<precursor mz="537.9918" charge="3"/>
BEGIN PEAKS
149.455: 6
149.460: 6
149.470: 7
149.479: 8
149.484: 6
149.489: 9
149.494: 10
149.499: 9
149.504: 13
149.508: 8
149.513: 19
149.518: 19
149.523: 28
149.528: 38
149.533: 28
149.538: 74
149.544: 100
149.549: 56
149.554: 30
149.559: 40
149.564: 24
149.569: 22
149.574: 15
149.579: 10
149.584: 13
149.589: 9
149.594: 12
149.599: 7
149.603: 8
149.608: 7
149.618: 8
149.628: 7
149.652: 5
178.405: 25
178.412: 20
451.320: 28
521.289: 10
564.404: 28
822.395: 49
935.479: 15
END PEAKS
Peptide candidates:
#1 [+304.2071]-SEWDILLK[+304.2071] - confident
Modifications: a TMTpro tag on the N-terminus and a TMTpro tag on K8; Error: +0.4 ppm; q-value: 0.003; Source protein: S-adenosylmethionine decarboxylase proenzyme (AMD1, P17707); Protein's organism: Homo sapiens; Precursor neutral mass: 1610.954 Da
Ion assignments: 451.32 y1; 521.29 b2; 564.40 y2; 822.40 b4; 935.48 b5

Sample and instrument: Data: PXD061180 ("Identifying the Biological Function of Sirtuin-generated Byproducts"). Species of origin: Homo sapiens. Sample conditions: strain: HCT116; material: cell lysate; extract: soluble fraction after 48-58 °C heat gradient; multiplexed treatments: water control, O-acetyl-ADP-ribose, ADP-ribose, nicotinamide, NAD, AMP (1 mM each). Protease for the digest: trypsin. The measurements used Orbitrap Fusion Lumos as the mass spectrometer and HCD for fragmentation.